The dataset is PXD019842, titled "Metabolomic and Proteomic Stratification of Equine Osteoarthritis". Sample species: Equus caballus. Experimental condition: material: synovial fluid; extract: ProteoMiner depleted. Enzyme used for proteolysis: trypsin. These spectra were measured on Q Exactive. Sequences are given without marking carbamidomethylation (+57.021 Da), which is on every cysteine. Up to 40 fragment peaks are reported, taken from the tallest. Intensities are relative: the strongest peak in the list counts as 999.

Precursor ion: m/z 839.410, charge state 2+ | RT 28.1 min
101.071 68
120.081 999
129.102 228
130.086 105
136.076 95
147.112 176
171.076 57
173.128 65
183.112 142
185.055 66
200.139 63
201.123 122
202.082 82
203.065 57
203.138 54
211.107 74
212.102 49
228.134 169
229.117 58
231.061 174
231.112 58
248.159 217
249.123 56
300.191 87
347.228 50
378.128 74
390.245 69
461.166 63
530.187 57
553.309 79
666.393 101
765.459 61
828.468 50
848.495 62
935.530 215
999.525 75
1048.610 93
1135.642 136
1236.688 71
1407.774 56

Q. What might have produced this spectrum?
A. {"DDFTSLSM(ox)VLYSRK": "almost certain, 99%"}

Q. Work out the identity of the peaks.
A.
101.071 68 unknown
120.081 999 F immonium
129.102 228 y1-H2O
130.086 105 y1-NH3
136.076 95 Y immonium
147.112 176 y1
171.076 57 unknown
173.128 65 internal-SL-CO
183.112 142 internal-SL-H2O
185.055 66 unknown
200.139 63 unknown
201.123 122 internal-SL
202.082 82 unknown
203.065 57 a2
203.138 54 unknown
211.107 74 unknown
212.102 49 unknown
228.134 169 unknown
229.117 58 unknown
231.061 174 b2
231.112 58 internal-FT-H2O
248.159 217 unknown
249.123 56 internal-FT
300.191 87 unknown
347.228 50 unknown
378.128 74 b3
390.245 69 y3
461.166 63 b4-H2O
530.187 57 unknown
553.309 79 y4
666.393 101 y5
765.459 61 y6
828.468 50 unknown
848.495 62 y7-CH4SO
935.530 215 y8-CH4SO
999.525 75 y8
1048.610 93 y9-CH4SO
1135.642 136 y10-CH4SO
1236.688 71 y11-CH4SO
1407.774 56 unknown

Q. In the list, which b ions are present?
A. b2 and b3.

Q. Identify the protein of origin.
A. Vitamin D-binding protein (GC, F6T0P6), residues 52 to 65.

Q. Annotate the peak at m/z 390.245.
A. The signal at m/z 390.245 is annotated y3: the last 3 residues (SRK), charge 1+.

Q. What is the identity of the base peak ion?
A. m/z 120.081 corresponds to F immonium, i.e. the immonium ion of phenylalanine.